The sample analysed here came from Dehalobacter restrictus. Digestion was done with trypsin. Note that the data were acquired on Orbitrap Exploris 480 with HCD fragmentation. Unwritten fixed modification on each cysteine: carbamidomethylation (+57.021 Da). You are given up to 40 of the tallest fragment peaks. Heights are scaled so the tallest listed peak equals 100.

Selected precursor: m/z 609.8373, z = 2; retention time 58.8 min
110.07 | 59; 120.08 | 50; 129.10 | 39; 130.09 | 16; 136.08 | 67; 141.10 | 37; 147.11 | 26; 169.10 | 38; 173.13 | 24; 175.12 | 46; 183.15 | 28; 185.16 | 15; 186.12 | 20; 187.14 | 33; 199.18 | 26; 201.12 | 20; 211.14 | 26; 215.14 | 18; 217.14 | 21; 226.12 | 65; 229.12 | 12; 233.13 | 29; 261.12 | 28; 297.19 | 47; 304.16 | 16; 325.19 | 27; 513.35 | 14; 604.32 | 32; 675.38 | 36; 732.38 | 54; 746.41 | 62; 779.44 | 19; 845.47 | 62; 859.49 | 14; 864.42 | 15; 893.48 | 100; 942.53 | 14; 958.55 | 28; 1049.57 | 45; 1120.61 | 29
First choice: YPIIQGGMAIR - 0.95
Modified residues: none; Formula: C55H91N15O14S; Calculated monoisotopic mass: 1217.6591 Da; Share of listed intensity explained: 25%; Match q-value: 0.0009; Species: Dehalobacter restrictus; Observed mass: 1217.660 Da; Order taken from the database: Y1-P2, G6-I10
Annotation: Imm-Y = 136.08, y8 = 845.47, y7 = 732.38, y1 = 175.12, y6 = 604.32, a2 = 233.13, b2 = 261.12, y9 = 958.55
Probably co-isolated: PAGVFASALTAGR, charge 2, m/z 609.34; its peaks: b2 = 169.10, b3 = 226.12, b4 = 325.19, y7 = 675.38, y8 = 746.41, y9 = 893.48, y11 = 1049.57, y12 = 1120.61